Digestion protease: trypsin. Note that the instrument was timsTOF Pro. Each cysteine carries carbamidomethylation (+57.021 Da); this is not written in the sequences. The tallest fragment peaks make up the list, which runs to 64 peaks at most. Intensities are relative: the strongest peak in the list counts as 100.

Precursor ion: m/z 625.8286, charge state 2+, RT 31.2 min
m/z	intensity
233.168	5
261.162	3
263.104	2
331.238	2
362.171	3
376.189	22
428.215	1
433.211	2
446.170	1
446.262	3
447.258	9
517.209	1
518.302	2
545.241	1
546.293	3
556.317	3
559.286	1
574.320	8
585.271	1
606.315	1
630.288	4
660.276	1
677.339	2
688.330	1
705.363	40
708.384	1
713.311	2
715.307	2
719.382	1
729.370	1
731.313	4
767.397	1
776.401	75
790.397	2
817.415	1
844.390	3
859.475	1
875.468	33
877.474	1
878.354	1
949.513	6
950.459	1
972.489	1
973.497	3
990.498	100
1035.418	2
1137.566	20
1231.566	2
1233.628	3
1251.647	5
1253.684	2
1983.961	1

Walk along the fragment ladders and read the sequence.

The precursor has m/z 625.8286 and charge 2+, which gives a neutral mass of 1249.643 Da.

We read the y series from the C-terminus, starting from water plus a proton (19.018):
y? 331.238: +312.220 = tentatively R + R
y? 446.262: +115.024 = D
y? 574.320: +128.058 = Q
y? 705.363: +131.043 = M
y? 776.401: +71.038 = A
y? 875.468: +99.067 = V
y? 990.498: +115.030 = D
y? 1137.566: +147.068 = F
Beyond the last y ion, up to the whole peptide (MH+): 113.08 = L/I

b ions in order from the N-terminus, measured from a proton (1.007):
b2 261.162: +260.155 = a gap consistent with F + L/I
b3 376.189: +115.027 = D
b5 546.293: +170.104 = a gap consistent with A + V, or G + L/I
b6 677.339: +131.046 = M

Sequence with mass gaps: LFDVAMQD[312.220 Da]. L = Leu or Ile.

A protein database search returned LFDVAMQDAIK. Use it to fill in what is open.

The gap of 312.220 is AIK, calculated 312.216.
Its calculated mass is 1249.638 Da, and the precursor gives 1249.643.

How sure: almost certain, 99%
Peak annotations: 331.24 (y3 +AIK) | 446.26 (y4 +D) | 574.32 (y5 +Q) | 705.36 (y6 +M) | 776.40 (y7 +A) | 875.47 (y8 +V) | 990.50 (y9 +D) | 1137.57 (y10 +F) | 261.16 (b2 +LF) | 376.19 (b3 +D) | 546.29 (b5 +VA) | 677.34 (b6 +M) | 556.32 (y5-H2O) | 688.33 (y6-NH3) | 972.49 (y9-H2O) | 233.17 (a2) | 518.30 (a5) | 263.10 (int(FD)) | 362.17 (int(FDV)) | 428.22 (int(QDAI)) | 433.21 (int(FDVA)) | 446.17 (int(AMQD))